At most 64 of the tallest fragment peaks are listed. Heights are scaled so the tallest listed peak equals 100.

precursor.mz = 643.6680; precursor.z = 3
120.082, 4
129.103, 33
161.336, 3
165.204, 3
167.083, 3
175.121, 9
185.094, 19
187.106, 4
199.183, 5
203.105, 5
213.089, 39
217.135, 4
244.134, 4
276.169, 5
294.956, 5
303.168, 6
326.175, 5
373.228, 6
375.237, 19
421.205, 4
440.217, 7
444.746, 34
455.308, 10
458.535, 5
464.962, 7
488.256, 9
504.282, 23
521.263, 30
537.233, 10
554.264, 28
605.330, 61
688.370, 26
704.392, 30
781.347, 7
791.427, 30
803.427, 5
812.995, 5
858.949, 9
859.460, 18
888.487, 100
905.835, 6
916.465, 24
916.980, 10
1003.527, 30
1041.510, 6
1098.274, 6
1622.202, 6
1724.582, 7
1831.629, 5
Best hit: PDLNNPFKDPSVTQ(deam)VTR
Probability: 99%
Mods: deamidation on Q14 | Chemical formula: C84H133N23O29 | Monoisotopic mass: 1927.9640 Da | Intensity explained: 73% | Bond coverage: 13 of 16 | Organism: Homo sapiens | Observed mass: 1927.982 Da
Fragment annotation:
ion	m/z
immonium F	120.082
y1	175.121
a2	185.094
b2	213.089
y4-NH3++	244.134
y2	276.169
y5++	303.168
b3	326.175
PFK internal	373.228
y3	375.237
b4	440.217
y8++	444.746
PFKD internal	488.256
y4	504.282
b9++	521.263
b5-NH3	537.233
b5	554.264
y5	605.330
y12++	688.370
y6	704.392
y7	791.427
y15++	858.949
y8	888.487
y16++	916.465
b9	1041.510

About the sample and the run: Organism of origin: Homo sapiens. The peptide ions were fragmented by HCD.